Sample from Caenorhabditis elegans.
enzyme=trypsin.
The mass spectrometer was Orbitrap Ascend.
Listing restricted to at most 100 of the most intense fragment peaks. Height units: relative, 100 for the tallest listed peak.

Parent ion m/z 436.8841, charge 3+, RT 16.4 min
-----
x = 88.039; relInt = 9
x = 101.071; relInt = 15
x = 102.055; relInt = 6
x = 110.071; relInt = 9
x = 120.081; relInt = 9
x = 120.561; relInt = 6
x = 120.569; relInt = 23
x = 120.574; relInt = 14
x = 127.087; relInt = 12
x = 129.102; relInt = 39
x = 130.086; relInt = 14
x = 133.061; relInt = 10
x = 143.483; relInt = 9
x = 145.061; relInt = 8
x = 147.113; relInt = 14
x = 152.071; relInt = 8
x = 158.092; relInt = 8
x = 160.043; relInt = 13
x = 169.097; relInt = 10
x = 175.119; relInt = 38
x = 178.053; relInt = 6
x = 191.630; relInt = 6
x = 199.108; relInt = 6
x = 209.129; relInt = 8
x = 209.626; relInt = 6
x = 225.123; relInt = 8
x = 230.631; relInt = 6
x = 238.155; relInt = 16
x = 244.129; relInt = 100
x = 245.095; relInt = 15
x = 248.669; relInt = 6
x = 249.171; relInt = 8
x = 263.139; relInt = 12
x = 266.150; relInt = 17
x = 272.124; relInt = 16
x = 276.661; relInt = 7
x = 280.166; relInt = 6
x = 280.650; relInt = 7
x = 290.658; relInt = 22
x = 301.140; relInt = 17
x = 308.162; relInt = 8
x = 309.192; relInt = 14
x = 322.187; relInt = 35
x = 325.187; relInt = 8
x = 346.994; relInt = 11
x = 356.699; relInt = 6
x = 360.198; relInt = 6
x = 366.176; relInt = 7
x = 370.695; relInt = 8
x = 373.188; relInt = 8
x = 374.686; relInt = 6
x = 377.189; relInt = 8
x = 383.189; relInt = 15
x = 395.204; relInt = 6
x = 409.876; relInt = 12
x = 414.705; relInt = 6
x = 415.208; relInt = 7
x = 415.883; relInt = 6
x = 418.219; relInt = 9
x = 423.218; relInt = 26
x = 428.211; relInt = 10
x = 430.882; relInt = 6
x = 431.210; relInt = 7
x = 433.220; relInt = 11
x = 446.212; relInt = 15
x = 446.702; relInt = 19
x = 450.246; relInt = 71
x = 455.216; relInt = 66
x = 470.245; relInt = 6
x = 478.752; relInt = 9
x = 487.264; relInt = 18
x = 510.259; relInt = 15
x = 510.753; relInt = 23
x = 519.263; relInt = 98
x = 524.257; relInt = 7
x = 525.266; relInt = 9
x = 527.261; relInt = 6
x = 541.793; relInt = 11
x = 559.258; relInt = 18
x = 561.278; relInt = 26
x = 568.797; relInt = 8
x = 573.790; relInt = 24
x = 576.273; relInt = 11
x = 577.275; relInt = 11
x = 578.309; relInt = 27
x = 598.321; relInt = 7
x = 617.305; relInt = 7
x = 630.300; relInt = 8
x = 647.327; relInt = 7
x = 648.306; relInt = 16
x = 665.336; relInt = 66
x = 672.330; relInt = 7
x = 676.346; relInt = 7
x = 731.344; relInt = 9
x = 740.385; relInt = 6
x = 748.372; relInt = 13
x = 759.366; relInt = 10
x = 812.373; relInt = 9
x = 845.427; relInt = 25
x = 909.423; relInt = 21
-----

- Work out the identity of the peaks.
  88.039 immonium D
101.071 immonium Q
120.081 immonium F
145.061 a1
158.092 y1-NH3
175.119 y1
244.129 a2
245.095 PM[Oxidation] internal
272.124 b2
322.187 y2
366.176 b6++
373.188 KPM[Oxidation] internal
383.189 b3-NH3
423.218 y7-CH4SO++
430.882 precursor-H2O+++
431.210 precursor-NH3+++
433.220 y3-NH3
446.212 y7-H2O++
446.702 y7-NH3++
450.246 y3
455.216 y7++
487.264 y8-CH4SO++
510.259 y8-H2O++
510.753 y8-NH3++
519.263 y8++
559.258 b9-NH3++
561.278 y4-NH3
568.797 y9++
578.309 y4
647.327 y5-H2O
648.306 y5-NH3
665.336 y5
731.344 b6
748.372 y6-CH4SO
812.373 y6
845.427 y7-CH4SO
909.423 y7

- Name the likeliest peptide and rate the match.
  [Carbamidomethyl]-DVKPM[Oxidation]SQQFR
Probability correct: 85%
Lower-ranked matches: D[Carbamidomethyl]VKPM[Oxidation]SQQFR (confidence 5%)